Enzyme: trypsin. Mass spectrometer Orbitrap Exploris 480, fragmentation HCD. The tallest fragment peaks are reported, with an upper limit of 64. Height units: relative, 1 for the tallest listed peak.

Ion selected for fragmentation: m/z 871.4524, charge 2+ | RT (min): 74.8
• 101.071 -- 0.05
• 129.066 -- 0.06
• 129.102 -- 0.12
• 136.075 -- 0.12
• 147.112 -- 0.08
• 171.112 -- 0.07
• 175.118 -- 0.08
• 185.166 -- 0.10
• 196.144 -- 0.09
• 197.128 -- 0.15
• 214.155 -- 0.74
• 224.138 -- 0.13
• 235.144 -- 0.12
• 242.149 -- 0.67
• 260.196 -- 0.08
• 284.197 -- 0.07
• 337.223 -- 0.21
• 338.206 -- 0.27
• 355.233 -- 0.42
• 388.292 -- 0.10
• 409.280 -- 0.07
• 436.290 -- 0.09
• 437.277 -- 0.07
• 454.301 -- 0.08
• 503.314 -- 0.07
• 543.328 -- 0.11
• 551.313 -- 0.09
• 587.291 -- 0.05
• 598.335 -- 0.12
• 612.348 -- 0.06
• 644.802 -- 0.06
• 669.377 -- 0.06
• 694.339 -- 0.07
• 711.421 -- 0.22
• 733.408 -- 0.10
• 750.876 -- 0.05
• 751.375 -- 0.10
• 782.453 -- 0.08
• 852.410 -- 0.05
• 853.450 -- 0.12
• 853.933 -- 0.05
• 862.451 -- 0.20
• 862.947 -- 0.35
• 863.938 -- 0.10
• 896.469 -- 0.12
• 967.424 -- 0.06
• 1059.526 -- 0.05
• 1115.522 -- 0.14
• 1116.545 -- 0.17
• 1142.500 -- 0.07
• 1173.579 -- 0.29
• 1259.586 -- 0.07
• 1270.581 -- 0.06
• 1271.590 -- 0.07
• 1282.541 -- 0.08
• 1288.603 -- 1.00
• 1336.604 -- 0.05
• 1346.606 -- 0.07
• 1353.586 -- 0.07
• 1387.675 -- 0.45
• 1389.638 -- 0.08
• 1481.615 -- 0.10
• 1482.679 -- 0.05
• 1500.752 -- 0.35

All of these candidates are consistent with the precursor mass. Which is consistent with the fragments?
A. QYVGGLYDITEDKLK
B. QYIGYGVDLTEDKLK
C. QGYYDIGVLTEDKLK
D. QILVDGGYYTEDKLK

Answer: D, QILVDGGYYTEDKLK. Matched fragment ions of the b and y series: 5 for A, 5 for B, 5 for C and 19 for D.

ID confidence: secure
Assigned peaks:
- 101.07: a1
- 129.10: y1-H2O
- 136.08: Imm-Y
- 147.11: y1
- 214.16: a2
- 224.14: b2-H2O
- 242.15: b2
- 260.20: y2
- 337.22: b3-H2O
- 338.21: b3-NH3
- 355.23: b3
- 388.29: y3
- 436.29: b4-H2O
- 437.28: b4-NH3
- 454.30: b4
- 503.31: y4
- 551.31: b5-H2O
- 587.29: y10++
- 644.80: y11++
- 694.34: y12++
- 733.41: y6
- 750.88: y13++
- 862.45: precursor-H2O++
- 862.95: precursor-NH3++
- 896.47: y7
- 1059.53: y8
- 1116.55: y9
- 1173.58: y10
- 1270.58: y11-H2O
- 1271.59: y11-H2O isotope
- 1288.60: y11
- 1336.60: b12-H2O
- 1387.68: y12
- 1500.75: y13